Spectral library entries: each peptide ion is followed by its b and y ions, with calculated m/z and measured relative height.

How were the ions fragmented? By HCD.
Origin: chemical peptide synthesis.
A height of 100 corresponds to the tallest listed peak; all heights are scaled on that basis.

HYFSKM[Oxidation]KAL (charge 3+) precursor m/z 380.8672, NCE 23
132.102	27	y1
203.139	9	y2
301.130	85	b2
303.686	3	y5 2+
331.234	4	y3
332.166	5	b5 2+
347.202	11	y6 2+
420.736	100	y7 2+
448.198	15	b3
469.731	12	b7 2+
478.269	15	y4
505.250	24	b8 2+
535.230	9	b4
663.325	4	b5
693.396	11	y6
840.465	5	y7

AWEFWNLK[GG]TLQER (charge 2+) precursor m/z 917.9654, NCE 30
175.119	13	y1
258.124	76	b2
304.162	17	y2
387.166	60	b3
432.220	24	y3
534.235	21	b4
545.304	20	y4
646.352	59	y5
651.352	12	y9 2+
720.314	12	b5
724.886	16	y10 2+
789.407	8	y11 2+
834.357	6	b6
882.447	4	y12 2+
888.490	61	y6
947.441	8	b7
1001.574	49	y7
1115.617	100	y8
1301.696	63	y9
1448.765	29	y10
1577.807	16	y11

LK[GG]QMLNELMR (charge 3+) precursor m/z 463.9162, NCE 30
175.119	33	y1
210.125	1	y3 2+
242.648	2	b3 2+
306.159	40	y2
356.229	9	b2
419.243	50	y3
484.288	30	b3
548.286	41	y4
615.328	39	b4
662.329	100	y5
728.412	7	b5
775.413	12	y6
842.455	2	b6

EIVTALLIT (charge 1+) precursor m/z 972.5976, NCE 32
233.150	5	y2
243.134	43	b2
342.202	22	b3
443.250	17	b4
514.287	100	b5
627.371	95	b6
740.455	17	b7

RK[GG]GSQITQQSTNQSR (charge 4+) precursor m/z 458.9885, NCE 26
175.119	4	y1
195.608	2	y3 2+
252.630	4	y4 2+
262.151	16	y2
295.835	6	b7 3+
303.154	5	y5 2+
336.183	20	b5 2+
338.521	8	b8 3+
346.670	3	y6 2+
381.207	3	b9 3+
390.210	34	y3
392.725	26	b6 2+
410.218	5	b10 3+
443.249	31	b7 2+
456.268	3	b3
504.252	100	y4
507.278	36	b8 2+
543.300	6	b4
571.307	28	b9 2+
605.300	77	y5
614.823	10	b10 2+
671.358	36	b5
692.332	50	y6
784.442	19	b6
820.391	11	y7
885.490	9	b7
1013.549	4	b8

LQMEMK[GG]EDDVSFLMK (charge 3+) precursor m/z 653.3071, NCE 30
147.113	39	y1
242.150	100	b2
278.153	40	y2
373.190	14	b3
391.237	25	y3
502.233	9	b4
538.306	22	y4
625.338	62	y5
663.324	29	y10 2+
724.406	26	y6
728.844	35	y11 2+
793.365	8	y12 2+
839.433	26	y7
858.886	55	y13 2+
954.460	45	y8
1083.503	52	y9
1325.641	10	y10
1456.681	13	y11